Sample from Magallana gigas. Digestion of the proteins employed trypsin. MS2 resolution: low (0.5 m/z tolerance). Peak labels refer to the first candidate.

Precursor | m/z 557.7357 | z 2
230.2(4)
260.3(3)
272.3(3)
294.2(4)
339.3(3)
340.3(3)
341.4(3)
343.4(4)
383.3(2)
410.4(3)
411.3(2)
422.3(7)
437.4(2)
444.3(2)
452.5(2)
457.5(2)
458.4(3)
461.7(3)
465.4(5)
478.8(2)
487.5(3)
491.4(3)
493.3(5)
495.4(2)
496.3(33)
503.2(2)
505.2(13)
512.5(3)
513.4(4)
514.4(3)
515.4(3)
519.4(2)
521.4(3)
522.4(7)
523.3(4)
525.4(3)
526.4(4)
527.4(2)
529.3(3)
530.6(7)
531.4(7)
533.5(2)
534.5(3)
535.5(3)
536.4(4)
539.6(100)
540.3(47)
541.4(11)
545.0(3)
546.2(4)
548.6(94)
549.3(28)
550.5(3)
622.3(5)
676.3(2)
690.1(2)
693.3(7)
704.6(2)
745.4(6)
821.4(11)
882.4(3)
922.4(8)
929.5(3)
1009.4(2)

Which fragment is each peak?
294.2 is y3 +TSS, 422.3 is y4 +Q, 493.3 is y5 +A, 622.3 is b6, 693.3 is b7 +A, 821.4 is b8 +Q, 922.4 is b9 +T, 1009.4 is b10 +S, 676.3 is b7-NH3, 548.6 is precursor-H2O 2+

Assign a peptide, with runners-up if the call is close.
{"YGSENAAQTSS": 0.99}

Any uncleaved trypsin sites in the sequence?
Zero.

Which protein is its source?
Protein farnesyltransferase/geranylgeranyltransferase type-1 subunit alpha (CGI_10023269, K1QXR6), residues 317 to 327.

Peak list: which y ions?
y3, y4 and y5.

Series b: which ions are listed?
b6, b7, b8, b9 and b10.